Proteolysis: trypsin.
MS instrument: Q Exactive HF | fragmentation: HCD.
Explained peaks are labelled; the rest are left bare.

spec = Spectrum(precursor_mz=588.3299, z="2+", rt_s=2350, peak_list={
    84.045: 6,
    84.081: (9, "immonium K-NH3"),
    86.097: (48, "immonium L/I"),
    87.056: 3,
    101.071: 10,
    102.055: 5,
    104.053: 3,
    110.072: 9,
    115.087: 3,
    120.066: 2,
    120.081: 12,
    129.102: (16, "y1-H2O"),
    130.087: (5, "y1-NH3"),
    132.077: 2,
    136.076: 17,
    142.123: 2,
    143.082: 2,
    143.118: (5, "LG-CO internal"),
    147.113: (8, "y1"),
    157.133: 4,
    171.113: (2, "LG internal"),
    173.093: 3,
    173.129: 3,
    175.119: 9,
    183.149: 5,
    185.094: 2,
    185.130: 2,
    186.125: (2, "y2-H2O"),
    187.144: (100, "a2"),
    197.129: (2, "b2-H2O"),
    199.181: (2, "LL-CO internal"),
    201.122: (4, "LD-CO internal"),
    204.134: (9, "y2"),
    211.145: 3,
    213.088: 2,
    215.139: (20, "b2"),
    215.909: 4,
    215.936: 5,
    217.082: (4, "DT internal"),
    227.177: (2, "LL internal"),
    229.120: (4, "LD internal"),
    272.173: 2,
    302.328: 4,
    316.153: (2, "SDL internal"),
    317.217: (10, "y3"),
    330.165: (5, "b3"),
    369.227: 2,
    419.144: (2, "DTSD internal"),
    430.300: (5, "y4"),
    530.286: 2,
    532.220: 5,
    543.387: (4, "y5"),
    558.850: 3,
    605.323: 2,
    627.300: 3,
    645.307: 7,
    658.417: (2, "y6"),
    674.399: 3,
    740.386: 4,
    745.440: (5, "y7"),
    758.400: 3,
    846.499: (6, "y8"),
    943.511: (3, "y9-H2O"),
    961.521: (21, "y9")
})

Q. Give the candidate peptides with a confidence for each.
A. {"TLDTSDLLLGK": 0.99}